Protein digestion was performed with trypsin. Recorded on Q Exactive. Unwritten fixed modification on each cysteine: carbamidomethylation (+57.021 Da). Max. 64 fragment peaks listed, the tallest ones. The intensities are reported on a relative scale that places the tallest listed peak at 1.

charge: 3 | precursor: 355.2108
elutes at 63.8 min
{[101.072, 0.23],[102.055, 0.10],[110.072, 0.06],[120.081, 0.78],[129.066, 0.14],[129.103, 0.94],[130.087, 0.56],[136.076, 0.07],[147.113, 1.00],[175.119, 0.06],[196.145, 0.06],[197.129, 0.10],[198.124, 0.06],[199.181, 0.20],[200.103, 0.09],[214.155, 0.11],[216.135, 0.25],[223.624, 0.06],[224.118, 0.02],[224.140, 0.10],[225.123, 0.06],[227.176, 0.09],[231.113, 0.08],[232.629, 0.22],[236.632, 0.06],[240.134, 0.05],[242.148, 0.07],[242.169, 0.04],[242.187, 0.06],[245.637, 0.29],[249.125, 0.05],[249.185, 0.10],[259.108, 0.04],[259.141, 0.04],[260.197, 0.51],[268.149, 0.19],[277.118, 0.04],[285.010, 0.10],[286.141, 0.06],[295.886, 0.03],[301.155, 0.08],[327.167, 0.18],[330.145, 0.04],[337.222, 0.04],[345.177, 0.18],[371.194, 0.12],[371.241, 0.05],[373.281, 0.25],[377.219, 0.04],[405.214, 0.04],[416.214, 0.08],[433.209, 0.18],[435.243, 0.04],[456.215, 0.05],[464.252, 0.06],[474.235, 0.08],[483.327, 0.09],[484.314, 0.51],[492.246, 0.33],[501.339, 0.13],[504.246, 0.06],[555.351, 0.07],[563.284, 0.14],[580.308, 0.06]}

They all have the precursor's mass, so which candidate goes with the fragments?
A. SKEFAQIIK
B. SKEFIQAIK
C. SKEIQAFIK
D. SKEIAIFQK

The answer is SKEFAQIIK, option A.

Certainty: 99%
Fragment ions: 101.072 is Q immonium; 102.055 is E immonium; 120.081 is F immonium; 129.103 is y1-H2O; 130.087 is y1-NH3; 147.113 is y1; 198.124 is b2-H2O; 199.181 is internal II-CO; 200.103 is internal AQ; 214.155 is internal QI-CO; 216.135 is b2; 227.176 is internal II; 242.148 is internal QI; 242.187 is y2-H2O; 249.125 is internal EF-CO; 259.108 is internal EF-H2O; 260.197 is y2; 277.118 is internal EF; 327.167 is b3-H2O; 345.177 is b3; 373.281 is y3; 405.214 is internal KEF; 464.252 is a4; 474.235 is b4-H2O; 483.327 is y4-H2O; 484.314 is y4-NH3; 492.246 is b4; 501.339 is y4; 555.351 is y5-NH3; 563.284 is b5